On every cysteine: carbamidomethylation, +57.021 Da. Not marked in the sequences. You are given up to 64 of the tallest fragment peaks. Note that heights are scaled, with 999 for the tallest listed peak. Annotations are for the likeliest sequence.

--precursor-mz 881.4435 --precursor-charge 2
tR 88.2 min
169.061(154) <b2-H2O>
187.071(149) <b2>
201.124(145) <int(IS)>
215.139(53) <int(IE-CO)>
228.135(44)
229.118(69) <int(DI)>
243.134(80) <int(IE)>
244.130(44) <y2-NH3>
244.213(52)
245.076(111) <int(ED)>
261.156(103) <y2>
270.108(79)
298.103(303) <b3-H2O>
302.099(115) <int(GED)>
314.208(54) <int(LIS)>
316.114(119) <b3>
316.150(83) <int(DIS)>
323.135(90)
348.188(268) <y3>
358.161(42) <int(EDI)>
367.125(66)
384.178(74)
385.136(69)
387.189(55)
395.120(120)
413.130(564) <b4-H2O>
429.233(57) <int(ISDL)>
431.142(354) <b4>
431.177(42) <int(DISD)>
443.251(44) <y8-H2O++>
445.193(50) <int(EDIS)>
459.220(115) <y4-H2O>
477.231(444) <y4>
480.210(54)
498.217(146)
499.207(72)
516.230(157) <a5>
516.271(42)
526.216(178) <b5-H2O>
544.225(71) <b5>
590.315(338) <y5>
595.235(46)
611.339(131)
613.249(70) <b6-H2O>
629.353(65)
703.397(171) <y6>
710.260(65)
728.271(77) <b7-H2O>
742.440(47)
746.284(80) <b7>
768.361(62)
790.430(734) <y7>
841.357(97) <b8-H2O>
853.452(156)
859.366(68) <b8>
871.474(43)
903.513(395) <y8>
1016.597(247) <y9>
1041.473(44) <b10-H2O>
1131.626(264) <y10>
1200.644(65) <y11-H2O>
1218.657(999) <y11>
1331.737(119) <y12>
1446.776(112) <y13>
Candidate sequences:
#1 EGEDISDLISLIESNK [99%]
Molecular formula: C74H124N18O31; Monoisotopic mass: 1760.8680 Da; Cleavages seen: 13 of 15; Taxon: Entamoeba histolytica; Stretches of unproven order: E1-G2, N15-K16

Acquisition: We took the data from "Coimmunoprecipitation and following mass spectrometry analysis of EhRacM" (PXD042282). The biological material was derived from Entamoeba histolytica HM-1:IMSS. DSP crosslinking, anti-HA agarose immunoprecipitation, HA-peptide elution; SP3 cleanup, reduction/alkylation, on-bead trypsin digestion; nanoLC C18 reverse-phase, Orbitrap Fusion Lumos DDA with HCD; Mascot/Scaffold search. Conditions of this sample: strain: HM-1:IMSS; material: trophozoites; genotype: HA-EhRacM overexpression; treatment: DSP crosslinking; medium: BIS medium; extract: anti-HA co-immunoprecipitation eluate. Enzyme used for proteolysis: trypsin. Instrument: Orbitrap Fusion Lumos.